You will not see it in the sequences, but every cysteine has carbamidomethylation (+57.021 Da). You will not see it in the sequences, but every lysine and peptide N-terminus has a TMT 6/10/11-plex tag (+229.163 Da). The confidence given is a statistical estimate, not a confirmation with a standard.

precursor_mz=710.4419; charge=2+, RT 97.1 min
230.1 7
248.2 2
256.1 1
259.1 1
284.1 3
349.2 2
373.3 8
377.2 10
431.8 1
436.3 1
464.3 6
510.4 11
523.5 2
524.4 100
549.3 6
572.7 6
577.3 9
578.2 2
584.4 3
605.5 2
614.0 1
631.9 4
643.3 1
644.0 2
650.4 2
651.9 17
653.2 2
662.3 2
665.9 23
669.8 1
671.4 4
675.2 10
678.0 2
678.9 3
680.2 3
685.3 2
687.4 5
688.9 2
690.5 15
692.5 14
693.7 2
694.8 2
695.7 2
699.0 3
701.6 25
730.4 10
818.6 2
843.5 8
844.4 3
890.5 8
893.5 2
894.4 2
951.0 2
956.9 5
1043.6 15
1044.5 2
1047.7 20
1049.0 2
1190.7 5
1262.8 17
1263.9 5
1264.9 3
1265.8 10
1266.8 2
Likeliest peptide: FSLLKPWA [99%]
Mods: only the fixed ones | Explained intensity: 58% | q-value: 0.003 | Protein match: Extracellular glycoprotein lacritin (LACRT, Q9GZZ8) | Position in protein: 131-138 | Species: Homo sapiens | Precursor neutral mass: 1418.869 Da | Order not shown by the fragments: P6-W7
Matched peaks: a1+ at 349.2, y3+ at 373.3, b1+ at 377.2, a2+ at 436.3, b2+ at 464.3, b5++ at 524.4, a3+ at 549.3, b3+ at 577.3, b3+ isotope at 578.2, b7++ at 665.9, b4+ at 690.5, prec-H2O++ at 701.6, y4+ at 730.4, y5+ at 843.5, y5+ isotope at 844.4, y7+ at 1043.6, y7+ isotope at 1044.5, b5+ at 1047.7

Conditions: Taxon: Homo sapiens. Exploratory study of the host proteome in bronchoalveolar lavage fluid supernatant from tuberculosis patients, comparing active pretreatment TB cases with clinically cured patients at the end of standard 6-month therapy (one of whom later relapsed). All ten patient samples were multiplexed in a single TMT 10-plex set and fractionated into 10 fractions before LC-MS. Peptides were generated by digestion with trypsin. How were the spectra acquired? On Orbitrap Fusion Lumos, using CID. Fragment tolerance: 0.5 m/z.